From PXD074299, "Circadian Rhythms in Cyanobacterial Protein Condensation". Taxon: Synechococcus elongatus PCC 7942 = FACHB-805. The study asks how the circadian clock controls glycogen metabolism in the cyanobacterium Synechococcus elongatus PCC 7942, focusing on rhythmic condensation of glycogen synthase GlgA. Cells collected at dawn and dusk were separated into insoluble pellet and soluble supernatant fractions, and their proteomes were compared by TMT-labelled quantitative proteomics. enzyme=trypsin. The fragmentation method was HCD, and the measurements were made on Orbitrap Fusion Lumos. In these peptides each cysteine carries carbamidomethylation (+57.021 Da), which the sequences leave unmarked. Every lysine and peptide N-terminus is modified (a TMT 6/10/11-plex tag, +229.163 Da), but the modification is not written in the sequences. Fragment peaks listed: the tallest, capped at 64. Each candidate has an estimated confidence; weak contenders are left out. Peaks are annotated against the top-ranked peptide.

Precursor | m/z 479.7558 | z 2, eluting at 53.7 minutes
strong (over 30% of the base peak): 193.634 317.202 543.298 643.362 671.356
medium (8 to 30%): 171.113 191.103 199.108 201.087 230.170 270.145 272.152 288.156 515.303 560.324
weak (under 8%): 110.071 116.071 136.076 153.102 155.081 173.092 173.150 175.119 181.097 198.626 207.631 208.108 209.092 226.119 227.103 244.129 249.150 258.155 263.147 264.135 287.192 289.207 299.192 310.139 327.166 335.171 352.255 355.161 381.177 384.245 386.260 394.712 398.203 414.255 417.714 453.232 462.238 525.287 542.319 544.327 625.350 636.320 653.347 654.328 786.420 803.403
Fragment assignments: b3 543.298 | b4 671.356 | b1 317.202 | a4 643.362 | y3 288.156 | int PT-CO 171.113 | a3 515.303 | int PT 199.108 | y2 191.103 | intact tag 230.170 | y3-H2O 270.145 | y2-H2O 173.092 | a1 289.207 | int PT-H2O 181.097 | b4-NH3 654.328 | int PEQ 355.161 | int PE 227.103 | b2 414.255 | int PE-H2O 209.092 | b4-H2O 653.347 | y4-H2O 398.203 | a2 386.260 | int QPT 327.166 | int QP 226.119 | b3-H2O 525.287
Possible peptides:
  SPEQPTA	95%
Mods: only the fixed ones | Elemental formula: C38[13C]4H68N9[15N]O15 | Calculated mass: 957.4970 Da | Precursor error: +0.0 ppm | Share of listed intensity explained: 73% | Bonds covered: 5 of 6 | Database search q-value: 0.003 | Stretches of unproven order: T6-A7